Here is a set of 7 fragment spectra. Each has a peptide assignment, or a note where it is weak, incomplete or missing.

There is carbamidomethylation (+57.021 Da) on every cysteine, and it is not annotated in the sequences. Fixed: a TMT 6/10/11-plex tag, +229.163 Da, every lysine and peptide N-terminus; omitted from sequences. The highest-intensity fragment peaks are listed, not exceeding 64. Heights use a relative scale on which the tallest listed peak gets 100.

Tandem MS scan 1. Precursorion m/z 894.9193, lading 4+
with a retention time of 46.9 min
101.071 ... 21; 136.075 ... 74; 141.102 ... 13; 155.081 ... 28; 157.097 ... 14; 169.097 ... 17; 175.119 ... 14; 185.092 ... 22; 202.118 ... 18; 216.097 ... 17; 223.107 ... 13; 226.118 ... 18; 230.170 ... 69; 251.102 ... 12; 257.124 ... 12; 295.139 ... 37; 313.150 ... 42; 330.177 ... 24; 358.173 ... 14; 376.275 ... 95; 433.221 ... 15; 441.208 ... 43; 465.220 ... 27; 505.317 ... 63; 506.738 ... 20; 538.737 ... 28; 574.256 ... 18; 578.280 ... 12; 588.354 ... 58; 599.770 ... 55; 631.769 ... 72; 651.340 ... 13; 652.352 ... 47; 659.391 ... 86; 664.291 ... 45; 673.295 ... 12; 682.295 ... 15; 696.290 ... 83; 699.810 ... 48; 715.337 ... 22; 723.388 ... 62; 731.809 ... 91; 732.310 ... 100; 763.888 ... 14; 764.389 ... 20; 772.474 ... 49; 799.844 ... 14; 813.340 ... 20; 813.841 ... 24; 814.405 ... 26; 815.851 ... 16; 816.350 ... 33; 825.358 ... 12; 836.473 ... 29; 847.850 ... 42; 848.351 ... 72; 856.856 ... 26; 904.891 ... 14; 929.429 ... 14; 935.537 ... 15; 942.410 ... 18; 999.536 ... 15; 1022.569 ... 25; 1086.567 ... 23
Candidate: NSM[Dioxidation]HVDMADEAYSIGPAPSQQSYLAM[Oxidation]EK
Assignment confidence: tentative
Alternative assignments: NSMHVDM[Dioxidation]ADEAYSIGPAPSQQSYLAM[Oxidation]EK (speculative)
Annotated peaks under the best match:
376.275	y_1
505.317	y_2
652.352	y_3
723.388	y_4
836.473	y_5
999.536	y_6
1086.567	y_7
763.888	y_11^2
538.737	b_7^2
574.256	b_8^2
631.769	b_9^2
696.290	b_10^2
731.809	b_11^2
813.340	b_12^2
856.856	b_13^2
588.354	y_3-64
659.391	y_4-64
772.474	y_5-64
935.537	y_6-64
1022.569	y_7-64
847.850	b_13-18^2
848.351	b_13-17^2
904.891	b_14-17^2
141.102	internal PA-28
155.081	internal GP
157.097	internal PS-28
169.097	internal PA
185.092	internal PS
216.097	internal SQ
223.107	internal YS-28
226.118	internal GPA
251.102	internal YS
257.124	internal QQ
295.139	internal PSQ-18
313.150	internal PSQ
441.208	internal PSQQ
101.071	Q immonium
136.075	Y immonium
230.170	intact tag
732.310	b_11^2 M+1
764.389	y_11^2 M+1
813.841	b_12^2 M+1

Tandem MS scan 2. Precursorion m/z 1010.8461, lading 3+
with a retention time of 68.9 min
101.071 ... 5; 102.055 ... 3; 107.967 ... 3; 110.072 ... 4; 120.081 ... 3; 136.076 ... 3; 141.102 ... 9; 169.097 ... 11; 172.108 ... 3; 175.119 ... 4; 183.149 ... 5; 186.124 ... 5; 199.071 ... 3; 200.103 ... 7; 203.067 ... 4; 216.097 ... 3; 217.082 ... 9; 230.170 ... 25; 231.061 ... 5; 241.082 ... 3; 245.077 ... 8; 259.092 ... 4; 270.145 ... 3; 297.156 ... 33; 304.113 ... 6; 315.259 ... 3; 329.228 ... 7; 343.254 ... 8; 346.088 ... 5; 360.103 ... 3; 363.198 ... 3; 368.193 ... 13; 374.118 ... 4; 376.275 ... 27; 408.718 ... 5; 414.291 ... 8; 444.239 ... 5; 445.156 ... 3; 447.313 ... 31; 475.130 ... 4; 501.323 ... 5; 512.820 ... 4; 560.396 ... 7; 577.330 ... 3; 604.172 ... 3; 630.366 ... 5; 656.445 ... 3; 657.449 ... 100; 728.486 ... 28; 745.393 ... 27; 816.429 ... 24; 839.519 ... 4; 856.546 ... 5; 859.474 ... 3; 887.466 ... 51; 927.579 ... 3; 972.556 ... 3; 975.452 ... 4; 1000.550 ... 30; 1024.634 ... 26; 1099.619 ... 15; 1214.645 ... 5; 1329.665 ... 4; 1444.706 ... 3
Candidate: LASEDAALVDDDEESDTPAQAPLAK as its M+1 isotope
Assignment confidence: firm
Annotated peaks:
376.275	y_1
447.313	y_2
560.396	y_3
657.449	y_4
329.228	y_4^2
728.486	y_5
856.546	y_6
927.579	y_7
1024.634	y_8
512.820	y_8^2
343.254	b_1
414.291	b_2
501.323	b_3
630.366	b_4
745.393	b_5
816.429	b_6
887.466	b_7
1000.550	b_8
1099.619	b_9
1214.645	b_10
1329.665	b_11
1444.706	b_12
839.519	y_6-17
315.259	a_1
859.474	a_7
972.556	a_8
141.102	internal PA-28
169.097	internal PA
172.108	internal AQ-28
199.071	internal SE-18
200.103	internal AQ
203.067	internal SD
217.082	internal SE
231.061	internal DD
241.082	internal EE-18
245.077	internal ED
259.092	internal EE
270.145	internal TPA
297.156	internal PAQ
304.113	internal SDT
346.088	internal DDD
360.103	internal DDE
368.193	internal PAQA
374.118	internal DEE
445.156	internal VDDD
475.130	internal DDDE
101.071	Q immonium
102.055	E immonium
230.170	intact tag

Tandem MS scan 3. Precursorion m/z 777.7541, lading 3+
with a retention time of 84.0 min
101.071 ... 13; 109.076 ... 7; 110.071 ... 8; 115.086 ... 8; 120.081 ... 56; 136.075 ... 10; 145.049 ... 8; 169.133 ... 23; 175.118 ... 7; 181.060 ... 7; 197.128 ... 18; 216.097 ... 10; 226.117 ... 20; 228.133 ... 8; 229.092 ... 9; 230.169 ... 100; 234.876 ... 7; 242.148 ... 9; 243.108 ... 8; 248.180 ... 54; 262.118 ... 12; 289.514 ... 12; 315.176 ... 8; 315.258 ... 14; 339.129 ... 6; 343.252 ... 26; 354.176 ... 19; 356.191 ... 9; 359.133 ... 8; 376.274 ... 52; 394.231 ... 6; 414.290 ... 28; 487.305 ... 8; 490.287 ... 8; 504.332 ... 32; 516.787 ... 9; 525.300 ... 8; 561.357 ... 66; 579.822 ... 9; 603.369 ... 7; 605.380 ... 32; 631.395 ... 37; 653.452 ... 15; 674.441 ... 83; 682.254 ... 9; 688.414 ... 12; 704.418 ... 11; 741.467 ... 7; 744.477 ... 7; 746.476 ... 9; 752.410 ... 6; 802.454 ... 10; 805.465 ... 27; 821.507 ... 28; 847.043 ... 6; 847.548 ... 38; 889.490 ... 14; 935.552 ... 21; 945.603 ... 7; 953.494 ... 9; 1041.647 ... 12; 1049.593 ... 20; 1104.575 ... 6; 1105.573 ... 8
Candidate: IAFIFNNLSQSNM[Oxidation]TQK as its M+1 isotope
Assignment confidence: firm
Annotated peaks:
376.274	y_1
504.332	y_2
605.380	y_3
752.410	y_4
953.494	y_6
343.252	b_1
414.290	b_2
561.357	b_3
674.441	b_4
821.507	b_5
935.552	b_6
1049.593	b_7
487.305	y_2-17
688.414	y_4-64
802.454	y_5-64
889.490	y_6-64
1104.575	y_8-64
315.258	a_1
216.097	internal SQ
228.133	internal NL
229.092	internal NN
262.118	internal FN
101.071	Q immonium
120.081	F immonium
230.169	intact tag
1105.573	y_8-64 M+1

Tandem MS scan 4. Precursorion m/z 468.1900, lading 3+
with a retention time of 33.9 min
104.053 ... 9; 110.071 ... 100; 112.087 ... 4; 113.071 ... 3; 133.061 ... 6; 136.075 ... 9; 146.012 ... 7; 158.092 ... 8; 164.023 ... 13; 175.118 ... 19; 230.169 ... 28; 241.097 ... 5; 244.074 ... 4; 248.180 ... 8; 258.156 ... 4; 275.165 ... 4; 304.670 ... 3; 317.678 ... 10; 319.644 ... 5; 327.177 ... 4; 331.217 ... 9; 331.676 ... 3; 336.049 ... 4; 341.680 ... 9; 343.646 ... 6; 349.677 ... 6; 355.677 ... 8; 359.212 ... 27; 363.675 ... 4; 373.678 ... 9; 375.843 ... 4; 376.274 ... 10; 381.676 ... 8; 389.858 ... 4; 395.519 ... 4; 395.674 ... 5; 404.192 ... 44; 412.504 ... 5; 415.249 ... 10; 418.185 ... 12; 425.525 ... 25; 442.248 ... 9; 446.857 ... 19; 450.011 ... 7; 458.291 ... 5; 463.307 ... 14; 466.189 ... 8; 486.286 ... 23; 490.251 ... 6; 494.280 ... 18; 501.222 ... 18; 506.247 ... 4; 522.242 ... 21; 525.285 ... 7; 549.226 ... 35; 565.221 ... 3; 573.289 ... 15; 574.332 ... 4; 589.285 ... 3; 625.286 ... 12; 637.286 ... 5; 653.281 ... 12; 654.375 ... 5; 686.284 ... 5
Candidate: EMM[Dioxidation]HM[Oxidation]CMR
Assignment confidence: tentative
Alternative assignments: EM[Dioxidation]MHM[Oxidation]CMR (tentative)
Annotated peaks under the best match:
175.118	y_1
466.189	y_3
359.212	b_1
490.251	b_2
653.281	b_3
395.674	b_4^2
158.092	y_1-17
549.226	y_4-64
686.284	y_5-64
331.217	a_1
625.286	a_3
446.857	prec-64^3
104.053	M immonium
110.071	H immonium
112.087	R-17 immonium
230.169	intact tag

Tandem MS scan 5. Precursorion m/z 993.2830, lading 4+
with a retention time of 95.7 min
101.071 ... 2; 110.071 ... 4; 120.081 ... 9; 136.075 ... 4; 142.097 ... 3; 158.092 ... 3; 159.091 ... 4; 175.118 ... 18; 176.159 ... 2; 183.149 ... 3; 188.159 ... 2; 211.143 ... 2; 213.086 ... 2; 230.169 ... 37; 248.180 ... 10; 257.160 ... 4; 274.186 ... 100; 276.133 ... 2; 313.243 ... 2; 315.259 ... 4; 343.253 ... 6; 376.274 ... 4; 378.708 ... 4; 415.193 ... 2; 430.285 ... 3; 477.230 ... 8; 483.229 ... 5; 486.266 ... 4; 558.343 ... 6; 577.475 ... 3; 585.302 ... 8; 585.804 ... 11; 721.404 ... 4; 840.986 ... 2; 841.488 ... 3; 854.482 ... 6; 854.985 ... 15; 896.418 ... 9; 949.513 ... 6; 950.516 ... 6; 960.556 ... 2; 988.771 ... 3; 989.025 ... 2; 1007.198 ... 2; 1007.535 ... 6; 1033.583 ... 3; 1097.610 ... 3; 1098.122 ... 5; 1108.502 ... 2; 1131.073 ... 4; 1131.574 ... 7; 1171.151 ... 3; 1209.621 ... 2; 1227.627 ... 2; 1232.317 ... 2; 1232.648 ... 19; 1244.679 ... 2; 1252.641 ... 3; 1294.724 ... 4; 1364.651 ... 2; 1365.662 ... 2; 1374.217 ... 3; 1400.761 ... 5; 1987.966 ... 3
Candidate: LSQYLDSSQ[Deamidated]VKPLFQFFVPDALNDRNPDVR as its M+2 isotope
Assignment confidence: tentative
Alternative assignments: LSQYLDSSQVKPLFQ[Deamidated]FFVPDALNDRNPDVR as its M+2 isotope (speculative); LSQYLDSSQVKPLFQFFVPDALNDRNPDVR as its M+3 isotope (speculative)
Annotated peaks under the best match:
175.118	y_1
274.186	y_2
486.266	y_4
378.708	y_6^2
585.302	y_10^2
1007.198	y_24^3
343.253	b_1
430.285	b_2
558.343	b_3
721.404	b_4
949.513	b_6
854.985	b_11^2
1033.583	b_14^2
1097.610	b_15^2
1171.151	b_16^2
1244.679	b_17^2
1232.317	b_28^3
158.092	y_1-17
257.160	y_2-17
1364.651	y_12-17
315.259	a_1
183.149	internal PL-28
211.143	internal PL
213.086	internal PD
276.133	internal FQ
483.229	internal DRNP
101.071	Q immonium
120.081	F immonium
136.075	Y immonium
230.169	intact tag
585.804	y_10^2 M+1
950.516	b_6 M+1
1007.535	y_24^3 M+1
1232.648	b_28^3 M+1
1365.662	y_12-17 M+1

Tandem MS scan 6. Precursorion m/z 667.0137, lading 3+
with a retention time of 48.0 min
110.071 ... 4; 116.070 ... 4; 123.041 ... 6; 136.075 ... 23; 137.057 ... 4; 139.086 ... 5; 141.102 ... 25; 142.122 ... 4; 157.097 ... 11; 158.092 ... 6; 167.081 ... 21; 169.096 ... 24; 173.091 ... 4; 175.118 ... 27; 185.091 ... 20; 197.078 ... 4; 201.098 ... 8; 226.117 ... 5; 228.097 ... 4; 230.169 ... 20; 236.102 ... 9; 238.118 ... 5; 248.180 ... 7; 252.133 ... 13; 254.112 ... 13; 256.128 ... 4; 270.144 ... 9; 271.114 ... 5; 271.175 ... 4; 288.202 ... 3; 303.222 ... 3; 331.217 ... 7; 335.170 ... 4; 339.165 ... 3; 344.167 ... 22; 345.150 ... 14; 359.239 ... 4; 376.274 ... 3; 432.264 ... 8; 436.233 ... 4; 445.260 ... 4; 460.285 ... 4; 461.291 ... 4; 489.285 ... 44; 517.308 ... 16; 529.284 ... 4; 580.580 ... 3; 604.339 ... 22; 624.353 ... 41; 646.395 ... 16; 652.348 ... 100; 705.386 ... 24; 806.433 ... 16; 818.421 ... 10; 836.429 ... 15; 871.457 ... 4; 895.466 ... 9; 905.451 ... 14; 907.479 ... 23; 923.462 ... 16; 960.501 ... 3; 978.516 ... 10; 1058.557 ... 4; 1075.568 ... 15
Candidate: TTGYPSSPATTTSGTALR as its M+1 isotope
Assignment confidence: firm
Annotated peaks:
175.118	y_1
288.202	y_2
359.239	y_3
460.285	y_4
517.308	y_5
604.339	y_6
705.386	y_7
806.433	y_8
907.479	y_9
978.516	y_10
1075.568	y_11
331.217	b_1
432.264	b_2
489.285	b_3
652.348	b_4
836.429	b_6
923.462	b_7
158.092	y_1-17
271.175	y_2-17
960.501	y_10-18
529.284	y_11-18^2
818.421	b_6-18
905.451	b_7-18
303.222	a_1
461.291	a_3
624.353	a_4
895.466	a_7
141.102	internal PA-28
157.097	internal PS-28
167.081	internal PS-18
169.096	internal PA
173.091	internal AT
185.091	internal PS
238.118	internal SPA-18
252.133	internal PAT-18
256.128	internal SPA
270.144	internal PAT
136.075	Y immonium
230.169	intact tag

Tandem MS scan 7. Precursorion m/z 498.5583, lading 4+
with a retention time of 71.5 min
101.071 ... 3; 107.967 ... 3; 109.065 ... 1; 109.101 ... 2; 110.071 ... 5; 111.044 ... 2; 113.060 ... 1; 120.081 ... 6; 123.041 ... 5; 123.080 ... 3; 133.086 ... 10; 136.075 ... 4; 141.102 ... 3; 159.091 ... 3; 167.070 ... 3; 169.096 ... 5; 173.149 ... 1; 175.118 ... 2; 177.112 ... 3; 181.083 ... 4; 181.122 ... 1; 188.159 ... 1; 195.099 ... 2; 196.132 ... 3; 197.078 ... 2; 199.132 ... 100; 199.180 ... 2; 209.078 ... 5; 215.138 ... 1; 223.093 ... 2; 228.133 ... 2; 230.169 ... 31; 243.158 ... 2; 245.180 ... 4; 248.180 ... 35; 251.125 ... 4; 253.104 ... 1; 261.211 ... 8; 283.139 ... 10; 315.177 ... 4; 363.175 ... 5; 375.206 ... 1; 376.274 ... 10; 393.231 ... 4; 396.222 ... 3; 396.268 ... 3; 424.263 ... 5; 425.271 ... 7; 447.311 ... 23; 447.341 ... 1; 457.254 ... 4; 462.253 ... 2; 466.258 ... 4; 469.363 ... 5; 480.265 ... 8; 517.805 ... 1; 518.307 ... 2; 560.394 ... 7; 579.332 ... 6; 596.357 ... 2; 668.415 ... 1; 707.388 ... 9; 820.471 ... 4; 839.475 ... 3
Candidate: YSVQLLTPANLLAK as its M+2 isotope
Assignment confidence: firm
Annotated peaks:
376.274	y_1
447.311	y_2
560.394	y_3
393.231	b_1
480.265	b_2
579.332	b_3
707.388	b_4
820.471	b_5
462.253	b_2-18
101.071	Q immonium
136.075	Y immonium
230.169	intact tag

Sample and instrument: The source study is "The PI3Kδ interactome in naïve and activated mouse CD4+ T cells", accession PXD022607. The sample was sourced from Mus musculus. The sample: material: CD4+ T cell blasts; extract: streptavidin affinity purification; mixed: p110δ-AviTag vs control pull-down, unstimulated vs TCR-stimulated. The digestion used trypsin. The instrument in this experiment was Q Exactive Plus; ions were fragmented by HCD.